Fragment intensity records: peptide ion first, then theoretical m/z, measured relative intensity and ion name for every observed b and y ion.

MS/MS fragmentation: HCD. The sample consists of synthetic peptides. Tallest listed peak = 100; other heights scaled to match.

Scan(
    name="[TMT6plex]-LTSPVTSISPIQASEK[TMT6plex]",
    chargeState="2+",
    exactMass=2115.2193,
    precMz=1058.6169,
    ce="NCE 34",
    productMz=[343.254, 376.276, 444.302, 505.318, 531.334, 592.350, 663.387, 727.455, 791.446, 793.454, 828.503, 904.530, 915.535, 1001.583, 1028.619, 1088.615, 1115.651, 1201.699, 1288.731, 1325.788, 1389.779, 1453.846, 1488.847, 1524.883, 1585.900, 1672.932, 1773.980],
    int=[63, 51, 56, 20, 100, 43, 37, 45, 30, 4, 34, 6, 35, 93, 39, 80, 51, 17, 28, 7, 30, 9, 4, 5, 30, 7, 10],
    assignment=["b1", "y1", "b2", "y2", "b3", "y3", "y4", "b5", "y5", "y13²⁺", "b6", "y6", "b7", "y7", "b8", "y8", "b9", "y9", "y10", "b11", "y11", "b12", "y12", "b13", "y13", "y14", "y15"]
)

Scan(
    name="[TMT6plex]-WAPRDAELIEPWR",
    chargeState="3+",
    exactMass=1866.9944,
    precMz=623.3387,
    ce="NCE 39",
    productMz=[175.119, 229.629, 361.198, 370.724, 407.235, 416.250, 428.237, 458.251, 463.756, 487.287, 528.277, 584.339, 584.819, 587.294, 641.361, 691.365, 700.378, 705.883, 726.883, 754.409, 813.462, 847.449, 942.504, 1013.541, 1055.547, 1128.568, 1168.631, 1281.715, 1410.758],
    int=[81, 3, 5, 12, 1, 18, 30, 100, 4, 44, 45, 5, 47, 19, 37, 8, 23, 60, 8, 10, 18, 7, 6, 11, 3, 6, 4, 1, 2],
    assignment=["y1", "y3²⁺", "y2", "b4²⁺", "y6²⁺", "b1", "b5²⁺", "y3", "b6²⁺", "b2", "b7²⁺", "b3", "b8²⁺", "y4", "b9²⁺", "y11²⁺", "y5", "b10²⁺", "y12²⁺", "b11²⁺", "y6", "b12²⁺", "y7", "y8", "b7", "y9", "b8", "b9", "b10"]
)

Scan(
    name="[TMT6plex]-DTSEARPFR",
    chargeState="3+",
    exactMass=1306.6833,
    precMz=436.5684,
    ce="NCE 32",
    productMz=[175.119, 210.124, 323.693, 345.197, 419.240, 431.730, 445.232, 446.245, 482.254, 533.277, 567.293, 662.319, 733.357],
    int=[12, 3, 100, 13, 39, 2, 11, 13, 29, 21, 8, 56, 5],
    assignment=["y1", "y3²⁺", "y5²⁺", "b1", "y3", "y7²⁺", "b6²⁺", "b2", "y8²⁺", "b3", "b8²⁺", "b4", "b5"]
)

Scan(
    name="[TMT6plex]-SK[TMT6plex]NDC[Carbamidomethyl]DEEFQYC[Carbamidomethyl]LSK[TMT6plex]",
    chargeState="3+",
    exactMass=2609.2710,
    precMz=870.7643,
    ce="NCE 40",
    productMz=[317.202, 337.734, 376.276, 394.755, 452.269, 463.308, 532.284, 576.392, 589.797, 654.319, 674.460, 718.840, 736.422, 788.503, 792.374, 856.404, 899.486, 903.530, 1027.544, 1063.561, 1174.613, 1178.588, 1307.630, 1436.673, 1583.741],
    int=[8, 3, 41, 5, 59, 66, 6, 34, 100, 44, 3, 54, 32, 4, 15, 8, 21, 12, 5, 2, 2, 13, 5, 7, 2],
    assignment=["b1", "b2²⁺", "y1", "b3²⁺", "b4²⁺", "y2", "b5²⁺", "y3", "b6²⁺", "b7²⁺", "b2", "b8²⁺", "y4", "b3", "b9²⁺", "b10²⁺", "y5", "b4", "y6", "b5", "y7", "b6", "b7", "b8", "b9"]
)